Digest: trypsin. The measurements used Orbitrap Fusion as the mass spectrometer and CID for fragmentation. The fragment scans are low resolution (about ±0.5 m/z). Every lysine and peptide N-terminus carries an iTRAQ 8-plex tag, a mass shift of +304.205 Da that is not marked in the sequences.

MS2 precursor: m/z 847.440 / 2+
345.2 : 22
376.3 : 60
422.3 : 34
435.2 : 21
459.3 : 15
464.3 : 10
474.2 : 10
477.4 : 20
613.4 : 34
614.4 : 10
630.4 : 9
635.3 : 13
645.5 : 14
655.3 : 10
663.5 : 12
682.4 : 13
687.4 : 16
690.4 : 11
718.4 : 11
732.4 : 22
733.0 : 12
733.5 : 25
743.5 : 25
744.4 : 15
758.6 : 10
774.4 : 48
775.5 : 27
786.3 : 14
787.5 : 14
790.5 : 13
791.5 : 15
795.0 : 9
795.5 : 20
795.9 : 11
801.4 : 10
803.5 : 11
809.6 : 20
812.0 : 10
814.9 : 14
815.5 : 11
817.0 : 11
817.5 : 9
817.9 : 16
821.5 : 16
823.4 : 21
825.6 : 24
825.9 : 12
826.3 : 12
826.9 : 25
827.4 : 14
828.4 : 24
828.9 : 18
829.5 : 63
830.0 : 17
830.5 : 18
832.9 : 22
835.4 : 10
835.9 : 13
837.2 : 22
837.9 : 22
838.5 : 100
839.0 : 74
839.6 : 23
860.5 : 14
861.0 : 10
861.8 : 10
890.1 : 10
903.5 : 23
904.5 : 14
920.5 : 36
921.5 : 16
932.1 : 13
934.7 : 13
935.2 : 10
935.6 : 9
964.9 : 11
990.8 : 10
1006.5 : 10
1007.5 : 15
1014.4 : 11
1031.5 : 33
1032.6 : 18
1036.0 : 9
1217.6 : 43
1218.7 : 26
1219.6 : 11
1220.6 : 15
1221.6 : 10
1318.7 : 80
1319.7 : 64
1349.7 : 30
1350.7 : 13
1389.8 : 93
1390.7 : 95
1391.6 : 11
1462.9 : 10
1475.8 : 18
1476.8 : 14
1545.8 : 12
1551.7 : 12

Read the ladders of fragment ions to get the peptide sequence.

The precursor sits at m/z 847.440 with charge 2+, so the neutral mass is 1692.865 Da.

Take water plus a proton (19.018) as the start and read the y series from the C-terminus:
y ion 345.2: +326.2 = a gap consistent with Y + Y
y ion 474.2: +129.0 = E
y ion 630.4: +156.2 = possibly R, or G + V
y ion 687.4: +57.0 = G
y ion 774.4: +87.0 = S
y ion 1031.5: +257.1 = possibly A + W, or E + Q, or R + T
y ion 1217.6: +186.1 = W
y ion 1318.7: +101.1 = T
Step from the last y ion to MH+: 375.2 = A with the terminal +304.21

We read the b series from the N-terminus, starting from a proton (1.007):
b1 376.3: +375.3 = A with the terminal +304.21
b2 477.4: +101.1 = T
b3 663.5: +186.1 = W
b4 791.5: +128.0 = Q
b5 920.5: +129.0 = E
b6 1007.5: +87.0 = S
b ion 1220.6: +213.1 = possibly G + R, or N + V
b ion 1349.7: +129.1 = E
End of the b ladder to MH+ - H2O: 326.2 = a gap consistent with Y + Y

These steps get as far as ATWQESG(156.2 Da)E(326.2 Da), leaving the gaps open.

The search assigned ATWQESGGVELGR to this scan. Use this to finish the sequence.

The gap of 156.2 is GV, calculated 156.090.
The gap of 326.2 is LGR, calculated 326.207.
Whole peptide: calculated 1692.874 Da, measured 1692.865.

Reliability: very strong
Assignments: 345.2 y_3; 376.3 b_1; 459.3 b_2-H2O; 474.2 y_4; 477.4 b_2; 613.4 y_6-NH3; 614.4 y_6-NH3 iso1; 630.4 y_6; 635.3 a_3; 645.5 b_3-H2O; 663.5 b_3; 687.4 y_7; 774.4 y_8; 775.5 y_8 iso1; 791.5 b_4; 838.5 prec-H2O 2+; 903.5 y_9 or b_5-NH3; 920.5 b_5; 921.5 b_5 iso1; 1007.5 b_6; 1031.5 y_10; 1032.6 y_10 iso1; 1217.6 y_11; 1218.7 y_11 iso1; 1220.6 b_9; 1221.6 b_9 iso1; 1318.7 y_12; 1319.7 y_12 iso1; 1349.7 b_10; 1350.7 b_10 iso1